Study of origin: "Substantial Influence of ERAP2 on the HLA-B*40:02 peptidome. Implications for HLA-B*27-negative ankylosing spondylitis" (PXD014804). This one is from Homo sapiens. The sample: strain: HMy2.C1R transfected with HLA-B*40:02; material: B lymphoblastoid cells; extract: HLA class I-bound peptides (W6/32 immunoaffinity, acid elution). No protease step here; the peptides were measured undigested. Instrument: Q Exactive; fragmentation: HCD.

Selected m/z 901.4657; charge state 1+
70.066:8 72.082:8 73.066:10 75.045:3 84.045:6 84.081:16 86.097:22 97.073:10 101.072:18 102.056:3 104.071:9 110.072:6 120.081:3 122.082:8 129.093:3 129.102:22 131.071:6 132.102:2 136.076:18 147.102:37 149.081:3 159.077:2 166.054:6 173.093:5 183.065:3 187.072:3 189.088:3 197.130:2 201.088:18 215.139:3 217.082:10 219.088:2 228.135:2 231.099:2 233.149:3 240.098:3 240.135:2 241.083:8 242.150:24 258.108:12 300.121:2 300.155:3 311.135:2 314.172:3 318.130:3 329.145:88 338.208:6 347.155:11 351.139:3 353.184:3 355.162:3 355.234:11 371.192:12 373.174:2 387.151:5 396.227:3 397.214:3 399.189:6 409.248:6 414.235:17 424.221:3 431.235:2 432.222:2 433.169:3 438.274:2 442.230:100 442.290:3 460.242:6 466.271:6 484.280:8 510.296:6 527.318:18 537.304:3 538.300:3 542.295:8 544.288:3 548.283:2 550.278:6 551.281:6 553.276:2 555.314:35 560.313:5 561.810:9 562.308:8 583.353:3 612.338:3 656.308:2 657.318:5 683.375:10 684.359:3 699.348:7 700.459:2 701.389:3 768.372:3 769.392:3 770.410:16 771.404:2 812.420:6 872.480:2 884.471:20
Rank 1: AEQLIQEA (70%); else AAEGLLQEA (25%)
The evidence is split between these peptides.
Ion assignments (best match):
- E-H2O immonium, 84.05
- L/I immonium, 86.10
- Q immonium, 101.07
- E immonium, 102.06
- a2, 173.09
- b2, 201.09
- b3, 329.15
- y3, 347.16
- internal EQL-H2O, 353.18
- internal QLI, 355.23
- internal EQL, 371.19
- a4, 414.24
- b4-H2O, 424.22
- b4, 442.23
- y4, 460.24
- internal EQLI, 484.28
- a5, 527.32
- b5-H2O, 537.30
- b5, 555.31
- b6, 683.38
- y6-NH3, 684.36
- y6, 701.39
- b7, 812.42